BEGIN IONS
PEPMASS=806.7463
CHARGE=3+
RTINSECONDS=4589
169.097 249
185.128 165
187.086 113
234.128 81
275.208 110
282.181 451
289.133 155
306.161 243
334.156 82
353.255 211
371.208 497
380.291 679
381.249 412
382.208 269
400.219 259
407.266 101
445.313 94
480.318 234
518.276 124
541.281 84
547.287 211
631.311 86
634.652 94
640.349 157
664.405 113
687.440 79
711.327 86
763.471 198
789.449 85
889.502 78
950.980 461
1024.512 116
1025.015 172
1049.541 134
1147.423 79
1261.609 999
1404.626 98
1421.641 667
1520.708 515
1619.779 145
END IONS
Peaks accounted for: [(1261.609, "y11"), (1421.641, "y12"), (1520.708, "y13"), (371.208, "b3"), (950.980, "y17 2+"), (282.181, "int PAL"), (381.249, "int PALV"), (169.097, "int PA"), (306.161, "int WF-CO"), (480.318, "int PALVV"), (1025.015, "y18 2+ isotope"), (185.128, "b2"), (640.349, "int PALVVC(cam)"), (1619.779, "y14"), (518.276, "b4"), (1024.512, "y18 2+"), (275.208, "y2"), (1404.626, "y12-NH3"), (445.313, "y4"), (631.311, "y11 2+"), (711.327, "y12 2+"), (334.156, "int WF"), (687.440, "y6"), (889.502, "y8")]
Assignment: ALWFPALVVC(cam)PDC(cam)SDEIAVKK
Est. probability: 0.99
PTMs: carbamidomethylation on C10 and carbamidomethylation on C13
Elemental formula: C110H172N26O31S2
Precursor mass error: +2.0 ppm
Taxon: Homo sapiens
Neutral mass: 2417.217 Da
Residues the ladder does not order: A1-L2, P5-L7, P11-C13, S14-D15, E16-I17, A18-V19

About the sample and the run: Taxonomy: Homo sapiens. Sample details: strain: U2OS; treatment: hydroxyurea; time: 24 h; extract: His10-SUMO-2 conjugate purification (denaturing). enzyme=trypsin. For these spectra the fragmentation method was HCD.